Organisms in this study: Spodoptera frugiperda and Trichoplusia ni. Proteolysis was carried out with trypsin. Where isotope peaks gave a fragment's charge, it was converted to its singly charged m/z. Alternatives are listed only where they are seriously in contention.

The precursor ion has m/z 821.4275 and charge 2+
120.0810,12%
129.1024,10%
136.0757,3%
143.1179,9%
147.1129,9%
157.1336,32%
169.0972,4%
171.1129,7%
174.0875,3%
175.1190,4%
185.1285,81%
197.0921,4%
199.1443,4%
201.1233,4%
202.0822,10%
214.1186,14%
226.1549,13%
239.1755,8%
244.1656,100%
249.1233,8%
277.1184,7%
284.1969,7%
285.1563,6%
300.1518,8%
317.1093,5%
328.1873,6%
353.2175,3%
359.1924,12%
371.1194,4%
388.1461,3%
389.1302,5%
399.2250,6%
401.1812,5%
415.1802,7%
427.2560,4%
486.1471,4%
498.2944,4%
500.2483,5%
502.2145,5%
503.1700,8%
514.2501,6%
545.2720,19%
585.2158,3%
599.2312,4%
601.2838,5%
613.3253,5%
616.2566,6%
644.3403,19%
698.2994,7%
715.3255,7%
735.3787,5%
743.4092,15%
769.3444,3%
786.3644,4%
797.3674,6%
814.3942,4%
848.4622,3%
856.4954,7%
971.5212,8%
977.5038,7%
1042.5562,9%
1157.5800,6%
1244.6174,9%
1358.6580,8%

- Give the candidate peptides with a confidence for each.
  IAVNSDADIVVWDPK
Probability correct: 99%

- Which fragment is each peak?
  y1-18 at 129.1024, int AV-28 at 143.1179, y1 at 147.1129, a2 at 157.1336, int AV at 171.1129, int NS-28 at 174.0875, b2 at 185.1285, int VV at 199.1443, int NS at 202.0822, int VN at 214.1186, y2-18 at 226.1549, y2 at 244.1656, b3 at 284.1969, int AVN at 285.1563, int NSD at 317.1093, int DIV at 328.1873, y3 at 359.1924, int NSDA at 388.1461, int SDAD at 389.1302, int ADIV at 399.2250, int VWD at 401.1812, int DADI at 415.1802, int DIVV at 427.2560, int VVWD at 500.2483, y4 at 545.2720, y5 at 644.3403, y6 at 743.4092, b8 at 786.3644, y7 at 856.4954, y8 at 971.5212, y9 at 1042.5562, y10 at 1157.5800, y11 at 1244.6174, y12 at 1358.6580

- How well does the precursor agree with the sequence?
  By calculation the m/z is 821.4278, which means an error of -0.3 ppm.